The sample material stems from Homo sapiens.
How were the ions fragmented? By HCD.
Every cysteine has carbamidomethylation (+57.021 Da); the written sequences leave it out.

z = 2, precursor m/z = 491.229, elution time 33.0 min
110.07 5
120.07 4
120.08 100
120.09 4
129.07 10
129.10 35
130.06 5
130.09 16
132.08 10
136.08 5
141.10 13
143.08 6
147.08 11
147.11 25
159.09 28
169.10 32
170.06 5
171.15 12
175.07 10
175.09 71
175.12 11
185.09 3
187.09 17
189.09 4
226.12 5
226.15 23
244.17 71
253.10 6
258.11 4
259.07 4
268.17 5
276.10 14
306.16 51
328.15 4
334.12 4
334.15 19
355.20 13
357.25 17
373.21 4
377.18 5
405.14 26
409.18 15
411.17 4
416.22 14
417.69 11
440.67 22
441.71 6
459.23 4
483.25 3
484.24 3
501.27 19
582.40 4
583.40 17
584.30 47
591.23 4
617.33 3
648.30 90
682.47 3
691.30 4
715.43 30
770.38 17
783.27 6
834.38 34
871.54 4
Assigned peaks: 120.08 [F immonium], 129.10 [y1-H2O], 130.09 [y1-NH3], 147.11 [y1], 159.09 [W immonium], 226.15 [y2-H2O], 244.17 [y2], 258.11 [int QE], 276.10 [int M[Oxidation]Q], 306.16 [a2], 334.12 [int WM[Oxidation]], 334.15 [b2], 355.20 [y3-H2O], 373.21 [y3], 405.14 [int M[Oxidation]QE], 409.18 [y6-NH3²⁺], 417.69 [y6²⁺], 459.23 [p-CH4SO²⁺], 483.25 [y4-H2O], 484.24 [y4-NH3], 501.27 [y4], 584.30 [y5-CH4SO], 648.30 [y5], 770.38 [y6-CH4SO], 834.38 [y6]
Putative peptide: FWM[Oxidation]QEPK 99%
Formula: C46H64N10O12S; Calculated mass: 980.4426 Da; Explained intensity: 63%; Bond coverage: 6 of 6; From protein: Proteasomal ubiquitin receptor ADRM1 (ADRM1, Q16186); Position in protein: 107-113; Species: Homo sapiens; Order not shown by the fragments: none